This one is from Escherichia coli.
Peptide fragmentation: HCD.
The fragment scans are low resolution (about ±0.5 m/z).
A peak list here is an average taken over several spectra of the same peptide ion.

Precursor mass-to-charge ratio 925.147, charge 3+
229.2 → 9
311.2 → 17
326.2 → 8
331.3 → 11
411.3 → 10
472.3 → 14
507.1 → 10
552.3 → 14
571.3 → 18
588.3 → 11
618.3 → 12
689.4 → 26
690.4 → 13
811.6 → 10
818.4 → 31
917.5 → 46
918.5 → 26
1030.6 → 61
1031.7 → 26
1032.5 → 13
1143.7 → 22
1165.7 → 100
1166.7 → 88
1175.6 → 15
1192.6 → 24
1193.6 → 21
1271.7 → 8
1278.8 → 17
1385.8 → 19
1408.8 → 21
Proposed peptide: LVTYQTDAN[Deamidated]GQPVNQILVEAATDIAK (very likely, 90%)
Theoretical neutral mass: 2772.4182 Da
Protein match: Succinate--CoA ligase [ADP-forming] subunit beta (sucC, P0A836)
Protein positions: 81-106
Order not fixed by the main ion series: L1-D7, A8-Q11, P12-V13, A21-D23, A25-K26
Ions assigned: y3 = 331.3, y6 = 618.3, y7 = 689.4, y8 = 818.4, y9 = 917.5, y10 = 1030.6, y11 = 1143.7, y12 = 1271.7, y13 = 1385.8, b7++ = 411.3, b11 = 1192.6, b24++ = 1278.8, b5-NH3 = 588.3, b11-NH3 = 1175.6, y7 isotope = 690.4, y9 isotope = 918.5, y10 isotope = 1031.7, b11 isotope = 1193.6